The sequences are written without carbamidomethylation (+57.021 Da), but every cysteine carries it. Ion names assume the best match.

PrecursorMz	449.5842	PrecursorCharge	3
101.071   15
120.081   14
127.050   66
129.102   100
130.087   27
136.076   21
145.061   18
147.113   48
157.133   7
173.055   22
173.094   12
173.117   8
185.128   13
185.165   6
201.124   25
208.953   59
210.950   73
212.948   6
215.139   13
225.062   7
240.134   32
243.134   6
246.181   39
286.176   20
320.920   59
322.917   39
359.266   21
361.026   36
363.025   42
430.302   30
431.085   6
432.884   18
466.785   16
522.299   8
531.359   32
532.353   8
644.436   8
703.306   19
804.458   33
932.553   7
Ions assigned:
- 147.11: y(1)
- 246.18: y(2)
- 359.27: y(3)
- 430.30: y(4)
- 531.36: y(5)
- 644.44: y(6)
- 804.46: y(7)
- 932.55: y(8)
- 466.79: y(8)++
- 173.06: b(2)
- 703.31: b(6)
- 129.10: y(1)-H2O
- 130.09: y(1)-NH3
- 522.30: y(9)-H2O++
- 145.06: a(2)
- 286.18: LTA internal
Peptide call: GDIEKCLTAIVK, probability 0.99
Precursor mass error: +2.4 ppm
Explained intensity: 43%
Cleavages seen: 9 of 11

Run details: This one is from Homo sapiens. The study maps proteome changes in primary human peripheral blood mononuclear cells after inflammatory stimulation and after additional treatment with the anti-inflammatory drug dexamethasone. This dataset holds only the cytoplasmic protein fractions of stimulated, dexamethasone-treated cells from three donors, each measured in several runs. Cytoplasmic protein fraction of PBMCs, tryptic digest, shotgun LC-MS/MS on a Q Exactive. Sample conditions: material: peripheral blood mononuclear cells; treatment: inflammatory stimulation plus dexamethasone; extract: cytoplasmic proteins. Proteins were cut into peptides with trypsin. MS2 fragmentation method: HCD.